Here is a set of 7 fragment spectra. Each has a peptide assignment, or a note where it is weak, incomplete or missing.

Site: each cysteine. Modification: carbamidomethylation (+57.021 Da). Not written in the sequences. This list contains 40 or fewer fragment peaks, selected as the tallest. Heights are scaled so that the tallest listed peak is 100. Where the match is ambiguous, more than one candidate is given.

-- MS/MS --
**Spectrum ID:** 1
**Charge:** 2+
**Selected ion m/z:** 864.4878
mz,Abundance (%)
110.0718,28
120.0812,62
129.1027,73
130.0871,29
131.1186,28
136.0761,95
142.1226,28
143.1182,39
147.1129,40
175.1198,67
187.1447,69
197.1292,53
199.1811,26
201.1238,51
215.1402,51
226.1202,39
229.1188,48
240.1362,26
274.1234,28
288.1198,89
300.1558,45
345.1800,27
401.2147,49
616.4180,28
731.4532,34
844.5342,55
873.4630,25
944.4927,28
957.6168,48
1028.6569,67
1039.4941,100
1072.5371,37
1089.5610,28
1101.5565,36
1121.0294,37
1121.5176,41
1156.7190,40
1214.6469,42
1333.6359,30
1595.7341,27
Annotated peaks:
1028.66 y9
175.12 y1
844.53 y7
957.62 y8
1156.72 y10
143.12 a2
731.45 y6
616.42 y5
Best match: GIGTNEQAIIDVLTKR (prob. 90%)

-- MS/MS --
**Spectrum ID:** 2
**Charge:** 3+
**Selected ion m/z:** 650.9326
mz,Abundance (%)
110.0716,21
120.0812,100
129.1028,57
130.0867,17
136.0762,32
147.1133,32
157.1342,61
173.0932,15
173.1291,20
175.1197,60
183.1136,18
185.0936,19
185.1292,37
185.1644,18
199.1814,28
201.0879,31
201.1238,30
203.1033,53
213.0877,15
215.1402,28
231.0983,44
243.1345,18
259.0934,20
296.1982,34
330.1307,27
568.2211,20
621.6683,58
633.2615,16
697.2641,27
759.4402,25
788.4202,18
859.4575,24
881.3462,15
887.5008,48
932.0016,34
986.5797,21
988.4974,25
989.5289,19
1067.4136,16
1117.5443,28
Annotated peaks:
120.08 imm F
175.12 y1
203.10 a2
231.10 b2
330.13 int. EAE
697.26 y5
568.22 y4
1067.41 y9-64
633.26 y5-64
213.09 b2-18
881.35 y7-64
Best match: TEAEELFGETM[Oxidation]EM[Oxidation]MDR (prob. 45%); alternatively TEAEELFGETM[Oxidation]EMM[Oxidation]DR (prob. 40%)
These differ only in where the modification sits.

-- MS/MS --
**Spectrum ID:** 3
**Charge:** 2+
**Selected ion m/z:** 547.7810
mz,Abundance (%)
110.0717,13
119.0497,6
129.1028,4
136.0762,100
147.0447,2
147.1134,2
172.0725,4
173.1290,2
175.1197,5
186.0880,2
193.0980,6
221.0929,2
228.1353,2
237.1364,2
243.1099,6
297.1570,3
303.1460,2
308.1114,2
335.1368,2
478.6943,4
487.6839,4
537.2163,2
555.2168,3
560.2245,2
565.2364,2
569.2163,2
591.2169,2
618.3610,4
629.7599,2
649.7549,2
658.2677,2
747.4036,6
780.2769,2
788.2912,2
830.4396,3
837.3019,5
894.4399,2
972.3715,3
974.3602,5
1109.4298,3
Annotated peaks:
747.40 y7
175.12 y1
618.36 y6
830.44 y8-64
173.13 a2
894.44 y8
Best match: VTM[Oxidation]ESALTAR (prob. 90%)

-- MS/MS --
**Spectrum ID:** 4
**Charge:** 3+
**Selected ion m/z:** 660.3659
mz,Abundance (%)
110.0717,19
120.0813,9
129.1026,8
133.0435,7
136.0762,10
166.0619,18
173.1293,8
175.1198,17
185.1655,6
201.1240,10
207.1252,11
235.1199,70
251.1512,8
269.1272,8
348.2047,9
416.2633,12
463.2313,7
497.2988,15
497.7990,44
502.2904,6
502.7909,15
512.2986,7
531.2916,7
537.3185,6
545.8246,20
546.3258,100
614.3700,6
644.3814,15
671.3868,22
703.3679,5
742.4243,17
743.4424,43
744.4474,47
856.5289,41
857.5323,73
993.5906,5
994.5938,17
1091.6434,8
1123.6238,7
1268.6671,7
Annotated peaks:
671.39 y6
175.12 y1
742.42 y7
416.26 y3
133.04 imm C(cam)
1123.62 y11
614.37 y5
185.17 a2
Best match: VICPISSVPGNLAGPTQLR (prob. 90%)

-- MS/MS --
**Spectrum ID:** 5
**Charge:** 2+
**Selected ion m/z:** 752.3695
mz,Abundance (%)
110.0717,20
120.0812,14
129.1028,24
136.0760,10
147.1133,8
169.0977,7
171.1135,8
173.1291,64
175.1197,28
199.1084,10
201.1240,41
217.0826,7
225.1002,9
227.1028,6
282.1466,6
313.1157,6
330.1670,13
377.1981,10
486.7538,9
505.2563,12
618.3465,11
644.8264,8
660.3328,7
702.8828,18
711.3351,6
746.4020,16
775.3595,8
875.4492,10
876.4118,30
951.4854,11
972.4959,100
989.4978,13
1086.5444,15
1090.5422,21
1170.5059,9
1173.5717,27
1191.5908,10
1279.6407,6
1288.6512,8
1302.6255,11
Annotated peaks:
972.50 y8
173.13 a2
201.12 b2
175.12 y1
1173.57 y10
746.40 y6
1086.54 y9
330.17 b3
505.26 y4
1302.63 y11
618.35 y5
199.11 int. PE-28
875.45 y7
377.20 y3
486.75 y8^2
217.08 int. ES
227.10 int. PE
Best match: SLESNPEQLQAMR isolated at M+1 (prob. 90%)

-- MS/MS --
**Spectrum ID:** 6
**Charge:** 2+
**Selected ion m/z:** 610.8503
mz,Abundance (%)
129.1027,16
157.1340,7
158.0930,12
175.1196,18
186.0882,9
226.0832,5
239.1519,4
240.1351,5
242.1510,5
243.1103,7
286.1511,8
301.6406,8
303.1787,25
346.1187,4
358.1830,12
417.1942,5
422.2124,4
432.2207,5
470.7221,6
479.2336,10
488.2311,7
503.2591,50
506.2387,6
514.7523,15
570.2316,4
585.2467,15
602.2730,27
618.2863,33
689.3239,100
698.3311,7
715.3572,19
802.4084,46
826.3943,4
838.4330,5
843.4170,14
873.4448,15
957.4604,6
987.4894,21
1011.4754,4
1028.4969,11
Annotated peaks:
175.12 y1
129.10 a2
158.09 y1-17
838.43 y7
Best match: VGIIAWHPTAR (prob. 60%); alternatively another sequence or form (prob. 40%)

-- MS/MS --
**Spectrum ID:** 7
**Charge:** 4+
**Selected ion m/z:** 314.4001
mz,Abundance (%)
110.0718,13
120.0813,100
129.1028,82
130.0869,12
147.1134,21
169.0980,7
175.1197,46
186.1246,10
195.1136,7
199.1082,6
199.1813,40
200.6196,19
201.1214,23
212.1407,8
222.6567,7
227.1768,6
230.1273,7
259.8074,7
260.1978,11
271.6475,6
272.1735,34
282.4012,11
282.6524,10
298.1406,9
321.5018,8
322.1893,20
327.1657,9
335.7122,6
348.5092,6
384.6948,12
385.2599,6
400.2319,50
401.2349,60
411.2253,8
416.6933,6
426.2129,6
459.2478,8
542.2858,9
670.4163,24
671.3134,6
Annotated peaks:
120.08 imm F
175.12 y1
322.19 y2
110.07 imm H
384.69 y6-64^2
542.29 y4-64
459.25 y3
230.13 y3^2
416.69 y6^2
Best match: FKM[Oxidation]PEM[Oxidation]HFR (prob. 99%)

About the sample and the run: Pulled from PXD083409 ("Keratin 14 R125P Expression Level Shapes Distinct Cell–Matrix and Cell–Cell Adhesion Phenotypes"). The sample under study is from Homo sapiens. Sample details: material: integrin adhesion complexes from keratinocytes; time: 72 h culture; extract: DTBP-crosslinked integrin adhesion complex isolation, in-gel trypsin digestion. Protein cleavage by trypsin. The instrument used was Q Exactive HF.